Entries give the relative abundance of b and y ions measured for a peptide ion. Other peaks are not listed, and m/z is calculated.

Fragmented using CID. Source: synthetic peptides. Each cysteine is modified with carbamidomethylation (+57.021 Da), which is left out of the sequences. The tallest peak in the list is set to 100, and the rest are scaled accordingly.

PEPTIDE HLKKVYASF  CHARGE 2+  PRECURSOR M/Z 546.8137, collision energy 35
166.086 9 y1+
251.150 32 b2+
253.118 17 y2+
254.174 2 b4++
324.155 2 y3+
379.245 4 b3+
385.240 6 b6++
420.758 45 b7++
421.742 1 y7++
464.274 100 b8++
478.284 12 y8++
487.219 7 y4+
507.340 8 b4+
586.287 1 y5+
606.409 6 b5+
714.382 10 y6+
769.472 9 b6+
840.509 13 b7+
842.477 42 y7+
927.541 5 b8+
955.561 13 y8+

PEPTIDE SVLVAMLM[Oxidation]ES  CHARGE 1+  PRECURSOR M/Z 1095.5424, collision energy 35
382.128 2 y3+
399.260 1 b4+
470.297 3 b5+
495.212 4 y4+
601.338 12 b6+
626.252 11 y5+
697.290 16 y6+
714.422 19 b7+
796.358 10 y7+
861.457 44 b8+
909.442 14 y8+
990.500 100 b9+
1008.510 1 y9+

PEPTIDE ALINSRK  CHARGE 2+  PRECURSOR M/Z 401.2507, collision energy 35
147.113 4 y1+
185.128 34 b2+
252.648 2 y4++
298.213 7 b3+
303.214 15 y2+
309.190 100 y5++
328.198 1 b6++
365.732 38 y6++
390.246 15 y3+
412.255 1 b4+
499.287 1 b5+
504.289 79 y4+
617.373 88 y5+
655.389 10 b6+
730.457 1 y6+

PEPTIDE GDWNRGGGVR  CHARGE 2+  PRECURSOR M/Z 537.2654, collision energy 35
173.056 1 b2+
175.119 2 y1+
274.187 1 y2+
301.180 1 y6++
315.143 1 b5++
331.209 1 y3+
343.654 1 b6++
358.202 1 y7++
359.135 1 b3+
372.165 1 b7++
388.230 1 y4+
445.252 5 y5+
450.210 1 b9++
451.241 100 y8++
473.178 1 b4+
508.755 1 y9++
601.353 1 y6+
629.279 2 b5+
686.300 1 b6+
715.396 1 y7+
743.322 1 b7+
800.343 1 b8+
899.412 5 b9+
901.475 1 y8+

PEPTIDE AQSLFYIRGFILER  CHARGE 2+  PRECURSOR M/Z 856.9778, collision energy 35
287.135 9 b3+
304.162 3 y2+
400.219 8 b4+
417.246 10 y3+
445.764 1 y7++
490.272 1 b8++
502.306 5 y8++
530.330 13 y4+
547.287 3 b5+
592.317 2 b10++
657.372 12 y10++
677.398 11 y5+
705.401 3 b12++
710.351 13 b6+
713.914 18 y11++
734.420 90 y6+
757.430 21 y12++
769.922 2 b13++
821.459 9 y13++
823.435 4 b7+
890.521 5 y7+
979.536 34 b8+
1003.605 4 y8+
1036.557 7 b9+
1166.668 6 y9+
1183.626 17 b10+
1296.710 85 b11+
1313.736 4 y10+
1409.794 33 b12+
1426.821 1 y11+
1513.853 2 y12+
1538.837 100 b13+

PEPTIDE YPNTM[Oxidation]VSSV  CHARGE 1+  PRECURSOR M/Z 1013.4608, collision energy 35
292.150 1 y3+
375.166 6 b3+
391.219 2 y4+
476.214 9 b4+
538.254 5 y5+
623.249 40 b5+
639.302 9 y6+
722.318 100 b6+
753.345 9 y7+
809.350 31 b7+
850.398 20 y8+
896.382 31 b8+

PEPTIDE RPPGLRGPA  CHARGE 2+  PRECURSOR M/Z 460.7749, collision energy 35
187.108 12 y2+
244.129 10 y3+
254.161 12 b2+
257.161 1 y5++
261.163 1 b5++
285.672 1 y6++
334.198 16 y7++
339.214 46 b6++
351.214 2 b3+
367.725 23 b7++
382.724 51 y8++
400.230 2 y4+
408.235 22 b4+
416.251 23 b8++
513.314 2 y5+
521.319 13 b5+
570.336 7 y6+
667.389 27 y7+
677.421 4 b6+
734.442 1 b7+
764.441 100 y8+
831.495 1 b8+

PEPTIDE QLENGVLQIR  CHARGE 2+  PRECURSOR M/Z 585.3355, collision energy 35
175.119 19 y1+
242.150 27 b2+
288.203 34 y2+
343.221 25 y6++
371.193 18 b3+
400.243 8 y7++
416.262 96 y3+
464.764 4 y8++
485.235 27 b4+
521.306 18 y9++
529.346 100 y4+
542.257 86 b5+
628.414 13 y5+
641.325 7 b6+
685.436 19 y6+
754.409 15 b7+
799.478 25 y7+
882.468 5 b8+
928.521 35 y8+
995.552 19 b9+
1041.605 7 y9+